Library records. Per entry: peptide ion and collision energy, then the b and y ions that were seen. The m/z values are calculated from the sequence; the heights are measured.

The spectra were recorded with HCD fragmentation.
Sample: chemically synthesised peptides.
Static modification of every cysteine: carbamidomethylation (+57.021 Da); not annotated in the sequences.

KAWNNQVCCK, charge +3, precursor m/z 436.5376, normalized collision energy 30
1. 147.11 / 0.190 <y1>
2. 200.14 / 0.380 <b2>
3. 234.09 / 0.020 <y3++>
4. 250.63 / 0.040 <b4++>
5. 283.62 / 0.010 <y4++>
6. 307.14 / 0.250 <y2>
7. 307.66 / 0.120 <b5++>
8. 386.22 / 0.020 <b3>
9. 421.22 / 0.020 <b7++>
10. 467.17 / 1.000 <y3>
11. 500.26 / 0.140 <b4>
12. 566.24 / 0.350 <y4>
13. 614.30 / 0.130 <b5>
14. 694.30 / 0.060 <y5>
15. 742.36 / 0.140 <b6>
16. 808.34 / 0.060 <y6>

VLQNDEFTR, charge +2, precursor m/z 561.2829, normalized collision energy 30
1. 175.12 / 0.090 <y1>
2. 213.16 / 0.210 <b2>
3. 276.17 / 0.090 <y2>
4. 341.22 / 0.060 <b3>
5. 423.24 / 0.160 <y3>
6. 455.21 / 0.110 <y7++>
7. 455.26 / 0.010 <b4>
8. 511.75 / 0.090 <y8++>
9. 552.28 / 0.190 <y4>
10. 667.30 / 0.200 <y5>
11. 781.35 / 0.710 <y6>
12. 909.41 / 1.000 <y7>
13. 1022.49 / 0.140 <y8>

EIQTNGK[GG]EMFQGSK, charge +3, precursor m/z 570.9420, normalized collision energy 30
1. 147.11 / 0.130 <y1>
2. 234.14 / 0.090 <y2>
3. 243.13 / 0.110 <b2>
4. 283.65 / 0.040 <y5++>
5. 291.17 / 0.530 <y3>
6. 349.17 / 0.040 <y6++>
7. 371.19 / 0.040 <b3>
8. 419.22 / 0.310 <y4>
9. 472.24 / 0.020 <b4>
10. 534.76 / 0.170 <y8++>
11. 563.27 / 0.300 <y9++>
12. 566.29 / 0.770 <y5>
13. 620.29 / 0.180 <y10++>
14. 643.30 / 0.040 <b6>
15. 670.82 / 0.310 <y11++>
16. 697.33 / 0.760 <y6>
17. 734.85 / 0.090 <y12++>
18. 791.39 / 0.030 <y13++>
19. 826.38 / 1.000 <y7>
20. 1068.51 / 0.040 <y8>
21. 1125.54 / 0.140 <y9>
22. 1239.58 / 0.050 <y10>

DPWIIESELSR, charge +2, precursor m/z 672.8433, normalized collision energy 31
1. 175.12 / 0.030 <y1>
2. 213.09 / 0.170 <b2>
3. 262.15 / 0.030 <y2>
4. 375.24 / 0.040 <y3>
5. 399.17 / 0.600 <b3>
6. 504.28 / 0.030 <y4>
7. 512.25 / 0.150 <b4>
8. 591.31 / 0.190 <y5>
9. 615.33 / 0.030 <y10++>
10. 625.33 / 0.030 <b5>
11. 720.35 / 0.350 <y6>
12. 754.38 / 0.010 <b6>
13. 833.44 / 1.000 <y7>
14. 946.52 / 0.420 <y8>
15. 1132.60 / 0.160 <y9>

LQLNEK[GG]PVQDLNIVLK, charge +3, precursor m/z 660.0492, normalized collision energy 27
1. 147.11 / 0.110 <y1>
2. 242.15 / 1.000 <b2>
3. 260.20 / 0.140 <y2>
4. 355.23 / 0.120 <b3>
5. 359.27 / 0.110 <y3>
6. 420.73 / 0.030 <b6++>
7. 469.28 / 0.060 <b4>
8. 471.78 / 0.050 <y8++>
9. 472.35 / 0.040 <y4>
10. 518.79 / 0.050 <b8++>
11. 569.85 / 0.470 <y10++>
12. 582.82 / 0.030 <b9++>
13. 586.39 / 0.120 <y5>
14. 598.32 / 0.130 <b5>
15. 640.34 / 0.040 <b10++>
16. 690.91 / 0.300 <y11++>
17. 699.48 / 0.160 <y6>
18. 753.90 / 0.020 <b12++>
19. 755.44 / 0.120 <y12++>
20. 810.44 / 0.050 <b13++>
21. 812.46 / 0.330 <y13++>
22. 814.50 / 0.490 <y7>
23. 840.46 / 0.200 <b6>
24. 859.98 / 0.030 <b14++>
25. 869.00 / 0.800 <y14++>
26. 933.03 / 0.050 <y15++>
27. 942.56 / 0.550 <y8>
28. 1036.58 / 0.050 <b8>
29. 1041.63 / 0.110 <y9>
30. 1138.68 / 0.910 <y10>
31. 1380.82 / 0.020 <y11>

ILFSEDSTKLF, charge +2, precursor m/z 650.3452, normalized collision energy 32
1. 166.09 / 0.180 <y1>
2. 227.18 / 1.000 <b2>
3. 279.17 / 0.110 <y2>
4. 374.24 / 0.060 <b3>
5. 407.27 / 0.240 <y3>
6. 508.31 / 0.110 <y4>
7. 595.34 / 0.140 <y5>
8. 705.35 / 0.030 <b6>
9. 710.37 / 0.180 <y6>
10. 839.41 / 0.180 <y7>
11. 926.45 / 0.500 <y8>
12. 1021.52 / 0.100 <b9>
13. 1073.52 / 0.790 <y9>
14. 1134.60 / 0.030 <b10>
15. 1186.60 / 0.190 <y10>

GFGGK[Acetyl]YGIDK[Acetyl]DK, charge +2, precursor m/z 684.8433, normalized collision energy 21
1. 147.11 / 0.270 <y1>
2. 205.10 / 0.080 <b2>
3. 262.14 / 0.100 <y2>
4. 432.25 / 0.210 <y3>
5. 489.25 / 0.380 <b5>
6. 525.78 / 0.080 <y8++>
7. 547.27 / 0.540 <y4>
8. 554.29 / 0.210 <y9++>
9. 582.80 / 0.710 <y10++>
10. 652.31 / 0.430 <b6>
11. 656.33 / 0.270 <y11++>
12. 717.38 / 0.970 <y6>
13. 822.41 / 0.110 <b8>
14. 880.44 / 1.000 <y7>
15. 937.44 / 0.090 <b9>
16. 1050.55 / 0.090 <y8>
17. 1107.55 / 0.340 <b10>
18. 1164.59 / 0.310 <y10>
19. 1222.57 / 0.110 <b11>

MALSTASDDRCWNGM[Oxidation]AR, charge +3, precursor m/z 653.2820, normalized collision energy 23
1. 203.08 / 0.420 <b2>
2. 316.17 / 0.180 <b3>
3. 403.20 / 0.060 <b4>
4. 533.74 / 0.020 <y8++>
5. 564.26 / 0.020 <y5>
6. 575.29 / 0.020 <b6>
7. 591.25 / 0.070 <y9++>
8. 648.76 / 0.050 <y10++>
9. 692.28 / 0.250 <y11++>
10. 727.80 / 0.360 <y12++>
11. 778.32 / 0.490 <y13++>
12. 821.84 / 1.000 <y14++>
13. 878.38 / 0.820 <y15++>
14. 913.90 / 0.320 <y16++>

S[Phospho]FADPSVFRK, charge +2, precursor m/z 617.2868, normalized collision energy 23
1. 147.11 / 0.020 <y1>
2. 303.21 / 0.020 <y2>
3. 315.07 / 0.080 <b2>
4. 367.22 / 0.150 <y6++>
5. 386.11 / 0.110 <b3>
6. 424.73 / 0.070 <y7++>
7. 450.28 / 0.050 <y3>
8. 460.25 / 0.140 <y8++>
9. 501.14 / 0.280 <b4>
10. 533.79 / 0.140 <y9++>
11. 549.35 / 0.020 <y4>
12. 636.38 / 0.020 <y5>
13. 733.44 / 1.000 <y6>
14. 848.46 / 0.230 <y7>
15. 919.50 / 0.060 <y8>
16. 1087.46 / 0.010 <b9>

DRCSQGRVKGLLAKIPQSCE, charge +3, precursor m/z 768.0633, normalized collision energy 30
1. 148.06 / 0.059 <y1>
2. 308.09 / 0.118 <y2>
3. 395.12 / 0.118 <y3>
4. 620.23 / 0.765 <y5>
5. 685.87 / 0.118 <b12++>
6. 721.39 / 0.118 <b13++>
7. 785.44 / 1.000 <b14++>
8. 828.47 / 0.294 <y15++>
9. 841.98 / 1.000 <b15++>
10. 954.53 / 0.118 <b17++>

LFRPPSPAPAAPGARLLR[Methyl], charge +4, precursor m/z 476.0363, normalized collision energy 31
1. 189.13 / 0.040 <y1>
2. 261.16 / 0.020 <b2>
3. 345.89 / 0.200 <y10+++>
4. 349.70 / 0.030 <b6++>
5. 398.23 / 0.050 <b7++>
6. 417.26 / 0.030 <b3>
7. 433.75 / 0.030 <b8++>
8. 434.28 / 0.070 <y8++>
9. 469.80 / 0.150 <y9++>
10. 518.32 / 1.000 <y10++>
11. 547.66 / 0.130 <y16+++>
12. 553.84 / 0.070 <y11++>
13. 596.68 / 0.180 <y17+++>
14. 602.37 / 0.100 <y12++>
15. 694.41 / 0.110 <y14++>
16. 698.40 / 0.180 <b6>
17. 742.94 / 0.020 <y15++>
18. 866.49 / 0.070 <b8>